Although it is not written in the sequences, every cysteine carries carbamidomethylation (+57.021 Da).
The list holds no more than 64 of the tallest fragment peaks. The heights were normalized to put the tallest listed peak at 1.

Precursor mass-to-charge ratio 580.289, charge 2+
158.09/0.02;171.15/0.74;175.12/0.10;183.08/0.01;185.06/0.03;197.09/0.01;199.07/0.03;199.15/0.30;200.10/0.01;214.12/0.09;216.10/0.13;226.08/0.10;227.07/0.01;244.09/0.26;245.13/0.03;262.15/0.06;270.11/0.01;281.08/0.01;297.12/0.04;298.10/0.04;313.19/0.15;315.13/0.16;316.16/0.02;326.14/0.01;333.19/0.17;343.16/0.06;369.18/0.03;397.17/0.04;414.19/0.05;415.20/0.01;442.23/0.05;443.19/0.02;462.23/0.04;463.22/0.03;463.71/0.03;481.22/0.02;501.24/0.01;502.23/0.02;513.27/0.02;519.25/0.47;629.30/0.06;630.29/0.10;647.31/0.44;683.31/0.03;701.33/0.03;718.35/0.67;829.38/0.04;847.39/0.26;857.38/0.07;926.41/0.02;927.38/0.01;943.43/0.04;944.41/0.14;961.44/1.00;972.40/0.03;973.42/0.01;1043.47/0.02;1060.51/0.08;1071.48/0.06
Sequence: VVNEAQGEASR, 99%
PTMs: none | Molecular formula: C46H78N16O19 | Cleavages seen: 10 of 10 | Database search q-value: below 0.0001 | From protein: Protein HflK (SPO1329, Q5LTT3) | Position in protein: 309-319
Matched peaks: 961.44 (y9) | 171.15 (a2) | 718.35 (y7) | 519.25 (y5) | 647.31 (y6) | 199.15 (b2) | 244.09 (internal-NE) | 847.39 (y8) | 333.19 (y3) | 315.13 (internal-NEA) | 313.19 (b3) | 944.41 (y9-NH3) | 216.10 (internal-NE-CO) | 630.29 (y6-NH3) | 226.08 (internal-NE-H2O) | 175.12 (y1) | 214.12 (internal-VN) | 1060.51 (y10) | 343.16 (internal-VNE) | 629.30 (y6-H2O) | 262.15 (y2) | 442.23 (b4) | 829.38 (y8-H2O) | 462.23 (y4) | 297.12 (internal-NEA-H2O) | 943.43 (y9-H2O) | 701.33 (y7-NH3) | 245.13 (y2-NH3) | 316.16 (y3-NH3) | 158.09 (y1-NH3) | 513.27 (b5) | 1043.47 (y10-NH3) | 443.19 (internal-NEAQ) | 502.23 (y5-NH3) | 481.22 (y9 2+) | 200.10 (internal-AQ) | 501.24 (y5-H2O)

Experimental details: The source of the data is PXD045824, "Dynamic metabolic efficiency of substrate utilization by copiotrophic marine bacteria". The study covers Alteromonas macleodii and Ruegeria pomeroyi DSS-3. Recorded for this sample: strain: DSS-3; material: cells; medium: acetate. The digesting enzyme was trypsin. Which instrument? Orbitrap Fusion.